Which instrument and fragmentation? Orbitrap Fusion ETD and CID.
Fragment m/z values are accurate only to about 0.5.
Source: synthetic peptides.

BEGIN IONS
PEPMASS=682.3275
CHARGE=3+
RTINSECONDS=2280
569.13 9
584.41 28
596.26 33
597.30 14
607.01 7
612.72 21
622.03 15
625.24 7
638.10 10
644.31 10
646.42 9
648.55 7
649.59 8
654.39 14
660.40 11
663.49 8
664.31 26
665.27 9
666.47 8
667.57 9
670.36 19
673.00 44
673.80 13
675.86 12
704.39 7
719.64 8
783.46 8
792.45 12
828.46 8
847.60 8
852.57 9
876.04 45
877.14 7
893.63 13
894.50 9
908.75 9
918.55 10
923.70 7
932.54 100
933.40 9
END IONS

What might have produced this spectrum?
DILHLAEHDGTHPEQGLY, probability 99%

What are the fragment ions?
852.57 -> y15(2+) | 663.49 -> b6 | 792.45 -> b7 | 670.36 -> b12(2+) | 783.46 -> b14(2+) | 847.60 -> b15(2+) | 876.04 -> b16(2+) | 932.54 -> b17(2+)

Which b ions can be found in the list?
b6, b7, b12, b14, b15, b16 and b17.